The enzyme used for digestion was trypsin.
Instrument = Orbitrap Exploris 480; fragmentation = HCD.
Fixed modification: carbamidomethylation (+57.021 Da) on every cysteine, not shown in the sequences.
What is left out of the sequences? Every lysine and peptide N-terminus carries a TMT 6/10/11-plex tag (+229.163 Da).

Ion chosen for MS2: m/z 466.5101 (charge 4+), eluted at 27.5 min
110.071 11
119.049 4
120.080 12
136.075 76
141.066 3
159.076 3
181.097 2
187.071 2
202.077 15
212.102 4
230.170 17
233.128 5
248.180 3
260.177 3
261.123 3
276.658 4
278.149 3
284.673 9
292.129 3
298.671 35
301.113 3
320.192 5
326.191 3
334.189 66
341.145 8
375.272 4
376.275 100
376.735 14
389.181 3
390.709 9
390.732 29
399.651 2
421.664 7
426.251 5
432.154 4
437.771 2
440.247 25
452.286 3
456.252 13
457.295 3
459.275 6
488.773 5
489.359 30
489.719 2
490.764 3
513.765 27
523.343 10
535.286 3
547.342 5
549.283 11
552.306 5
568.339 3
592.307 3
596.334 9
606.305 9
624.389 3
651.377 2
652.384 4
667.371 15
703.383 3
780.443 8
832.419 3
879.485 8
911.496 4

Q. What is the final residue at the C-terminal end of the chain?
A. Lysine [K].

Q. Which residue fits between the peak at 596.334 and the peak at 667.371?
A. Measured gap 71.037 versus residue mass 71.037: a match to alanine (A).

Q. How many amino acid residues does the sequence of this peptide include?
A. 13 residues in total.

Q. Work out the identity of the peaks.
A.
mz,ion
110.07,Imm-H
136.08,Imm-Y
141.07,int. TG-H2O
159.08,int. TG
187.07,int. N[Deamidated]A
230.17,intact tag
298.67,b4²⁺
301.11,int. N[Deamidated]AN
334.19,b5²⁺
376.28,y1
390.73,b6²⁺
432.15,int. MN[Deamidated]AN
456.25,b7²⁺
459.28,b3
489.36,y2
513.77,b8²⁺
549.28,b9²⁺
568.34,a4
596.33,b4
606.31,b10²⁺
667.37,b5
911.50,b7

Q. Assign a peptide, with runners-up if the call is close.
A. ATGHAIMN[Deamidated]ANYLK (0.98)

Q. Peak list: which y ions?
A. y1 and y2.

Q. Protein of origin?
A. glycine dehydrogenase (aminomethyl-transferring) (gcvP, A0AAD0YVB1, Chryseobacterium indologenes), residues 774 to 786.